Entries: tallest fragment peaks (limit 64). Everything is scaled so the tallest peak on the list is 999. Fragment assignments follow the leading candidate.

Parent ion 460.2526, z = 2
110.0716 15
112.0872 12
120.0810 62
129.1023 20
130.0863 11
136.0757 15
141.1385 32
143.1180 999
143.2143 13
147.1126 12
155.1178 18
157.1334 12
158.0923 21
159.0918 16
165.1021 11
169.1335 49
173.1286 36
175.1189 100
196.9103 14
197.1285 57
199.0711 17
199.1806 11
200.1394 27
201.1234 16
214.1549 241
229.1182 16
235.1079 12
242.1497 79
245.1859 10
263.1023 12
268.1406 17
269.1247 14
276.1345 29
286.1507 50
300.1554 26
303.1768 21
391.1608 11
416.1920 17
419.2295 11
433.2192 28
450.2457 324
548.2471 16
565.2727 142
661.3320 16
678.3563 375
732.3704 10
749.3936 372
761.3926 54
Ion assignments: 175.12 -> y1 +R, 303.18 -> y2 +Q, 450.25 -> y3 +F, 565.27 -> y4 +D, 678.36 -> y5 +L, 749.39 -> y6 +A, 242.15 -> b2 +[+57.0215]-IA, 158.09 -> y1-NH3, 286.15 -> y2-NH3, 433.22 -> y3-NH3, 548.25 -> y4-NH3, 661.33 -> y5-NH3, 732.37 -> y6-NH3, 143.12 -> a1, 214.15 -> a2, 201.12 -> LD-CO internal, 229.12 -> LD internal, 235.11 -> DF-CO internal, 263.10 -> DF internal, 276.13 -> FQ internal, 300.16 -> ALD internal, 391.16 -> DFQ internal, 112.09 -> imm(R-NH3), 120.08 -> imm(F)
First choice: [+57.0215]-IALDFQR
ID confidence: highly likely
Modifications: carbamidomethylation on the N-terminus
Intensity explained: 85%
Bonds covered: 6 of 6
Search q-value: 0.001
Order not shown by the fragments: none

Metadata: The sample under study is from Homo sapiens. Sample details: material: sputum. Proteins were digested with trypsin. The data come from Q Exactive HF.